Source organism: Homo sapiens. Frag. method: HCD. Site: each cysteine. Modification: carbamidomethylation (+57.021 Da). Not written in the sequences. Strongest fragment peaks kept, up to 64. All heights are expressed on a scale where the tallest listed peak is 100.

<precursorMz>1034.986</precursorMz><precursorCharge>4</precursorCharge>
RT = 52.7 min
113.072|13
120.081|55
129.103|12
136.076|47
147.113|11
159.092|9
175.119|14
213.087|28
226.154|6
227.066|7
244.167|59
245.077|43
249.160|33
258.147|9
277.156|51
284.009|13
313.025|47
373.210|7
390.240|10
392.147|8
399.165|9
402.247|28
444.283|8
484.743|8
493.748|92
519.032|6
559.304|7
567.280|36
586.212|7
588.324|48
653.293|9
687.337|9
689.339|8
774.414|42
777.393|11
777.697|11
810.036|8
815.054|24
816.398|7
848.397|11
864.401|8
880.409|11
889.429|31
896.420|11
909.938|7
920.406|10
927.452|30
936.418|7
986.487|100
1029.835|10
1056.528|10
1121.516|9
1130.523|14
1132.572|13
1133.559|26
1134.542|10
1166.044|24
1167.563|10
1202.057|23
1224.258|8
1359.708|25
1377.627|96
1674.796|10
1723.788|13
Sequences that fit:
  QYDSNSKKIYGSQPNFNMQYIPREDFPDWWQVR: highly likely, 90%
Modified residues: none; Matched intensity: 59%; Cleavages seen: 8 of 32; Protein: Cytoplasmic tyrosine-protein kinase BMX (BMX, P51813); Taxon: Homo sapiens; Neutral mass: 4135.915 Da
Fragment ions:
175.119: y(1)
402.247: y(3)
588.324: y(4)
774.414: y(5)
889.429: y(6)
986.487: y(7)
493.748: y(7)++
1133.559: y(8)
567.280: y(8)++
1377.627: y(10)
484.743: y(7)-H2O++
213.087: int PD
227.066: int ED-H2O
245.077: int ED
249.160: int IY-CO
277.156: int IY
392.147: int EDF
399.165: int PDW
120.081: imm(F)
136.076: imm(Y)
159.092: imm(W)